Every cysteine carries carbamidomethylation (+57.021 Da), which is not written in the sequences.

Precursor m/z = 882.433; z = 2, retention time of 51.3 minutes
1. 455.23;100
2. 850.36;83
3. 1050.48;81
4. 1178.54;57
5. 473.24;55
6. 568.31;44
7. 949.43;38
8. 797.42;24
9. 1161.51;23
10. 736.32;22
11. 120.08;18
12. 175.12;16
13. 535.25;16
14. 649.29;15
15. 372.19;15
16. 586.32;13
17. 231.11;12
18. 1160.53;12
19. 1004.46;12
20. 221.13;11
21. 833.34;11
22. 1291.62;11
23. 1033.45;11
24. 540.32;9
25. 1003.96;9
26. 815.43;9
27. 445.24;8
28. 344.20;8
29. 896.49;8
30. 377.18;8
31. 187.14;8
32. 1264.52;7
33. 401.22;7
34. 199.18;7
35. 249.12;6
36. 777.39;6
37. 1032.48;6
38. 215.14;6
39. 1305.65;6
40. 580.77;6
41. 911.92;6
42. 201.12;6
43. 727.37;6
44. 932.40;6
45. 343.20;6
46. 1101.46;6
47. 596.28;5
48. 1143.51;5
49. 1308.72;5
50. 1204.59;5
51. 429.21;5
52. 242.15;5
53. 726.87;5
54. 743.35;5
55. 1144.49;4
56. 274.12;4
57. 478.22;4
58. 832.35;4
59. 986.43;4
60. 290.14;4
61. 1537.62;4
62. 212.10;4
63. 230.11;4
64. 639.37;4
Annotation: 120.08 is immonium F, 175.12 is y1, 187.14 is internal TL-CO, 201.12 is internal TV, 212.10 is internal QT-H2O, 215.14 is internal TL, 221.13 is internal FT-CO, 230.11 is internal QT, 231.11 is internal FT-H2O, 242.15 is internal LQ, 249.12 is internal FT, 290.14 is y2, 343.20 is internal TLQ, 344.20 is a3, 372.19 is b3, 377.18 is y3, 445.24 is a4, 455.23 is b4-H2O, 473.24 is b4, 478.22 is y4, 535.25 is y5, 568.31 is b5-H2O, 580.77 is y11-H2O^2, 586.32 is b5, 649.29 is y6, 736.32 is y7, 797.42 is b7-H2O, 815.43 is b7, 832.35 is y8-H2O, 833.34 is y8-NH3, 850.36 is y8, 896.49 is b8-H2O, 932.40 is y9-NH3, 949.43 is y9, 1033.45 is y10-NH3, 1050.48 is y10, 1160.53 is y11-H2O, 1161.51 is y11-NH3, 1178.54 is y11, 1291.62 is y12
Possible peptides:
* [Gln->pyro-Glu]-QLFTLQTVNSNGTSDR, probability 0.99
Molecular formula: C74H118N22O28
Theoretical neutral mass: 1762.8486 Da
Intensity explained: 85%
Bond coverage: 13 of 15
Organism: Homo sapiens
Stretches of unproven order: Q1-F3

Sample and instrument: Sample species: Homo sapiens. The proteins had been digested by trypsin. Fragmentation technique: HCD.